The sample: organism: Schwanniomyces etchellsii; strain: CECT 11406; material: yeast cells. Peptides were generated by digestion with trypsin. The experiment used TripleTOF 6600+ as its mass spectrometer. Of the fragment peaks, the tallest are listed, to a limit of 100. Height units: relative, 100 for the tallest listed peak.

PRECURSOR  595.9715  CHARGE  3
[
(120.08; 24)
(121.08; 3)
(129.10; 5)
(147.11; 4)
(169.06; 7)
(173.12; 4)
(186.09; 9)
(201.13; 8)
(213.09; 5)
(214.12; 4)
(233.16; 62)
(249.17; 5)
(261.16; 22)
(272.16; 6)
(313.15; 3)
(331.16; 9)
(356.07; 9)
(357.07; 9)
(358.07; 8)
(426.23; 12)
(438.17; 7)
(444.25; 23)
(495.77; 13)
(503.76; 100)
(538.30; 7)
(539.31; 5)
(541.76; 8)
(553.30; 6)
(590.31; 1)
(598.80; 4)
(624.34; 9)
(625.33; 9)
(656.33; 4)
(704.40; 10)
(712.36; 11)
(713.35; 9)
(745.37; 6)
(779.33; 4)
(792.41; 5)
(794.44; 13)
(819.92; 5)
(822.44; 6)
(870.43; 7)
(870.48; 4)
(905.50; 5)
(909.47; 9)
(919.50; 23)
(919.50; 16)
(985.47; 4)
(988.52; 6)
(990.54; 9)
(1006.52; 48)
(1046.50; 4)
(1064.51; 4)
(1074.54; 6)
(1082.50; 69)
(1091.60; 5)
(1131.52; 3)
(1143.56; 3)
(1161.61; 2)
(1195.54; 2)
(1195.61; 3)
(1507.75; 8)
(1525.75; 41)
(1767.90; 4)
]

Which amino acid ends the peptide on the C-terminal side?
Arginine, symbol R.

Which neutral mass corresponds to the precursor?
1784.893 Da, found by subtracting 1.00728 from the m/z and multiplying the difference by 3.

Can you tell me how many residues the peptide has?
Its length is 16 residues.

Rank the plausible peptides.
{"FISDKIPDGTSSTVYR": 0.99}

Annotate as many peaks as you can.
y(10) 1082.50, a(2) 233.16, y(14) 1525.75, immonium F 120.08, internal ISDK 444.25, b(2) 261.16, y(6) 712.36, b(6) 704.40, y(5) 625.33, internal SDK 331.16, y(10)²⁺ 541.76, y(14)-H2O 1507.75, y(4) 538.30, y(8) 870.43, b(10) 1074.54, y(15)²⁺ 819.92, y(9) 985.47, y(10)-H2O 1064.51, internal SDK-H2O 313.15, y(11) 1195.61, b(11)-H2O 1143.56

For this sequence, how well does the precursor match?
m/z calculated: 595.9721. Resulting error: -1.0 ppm.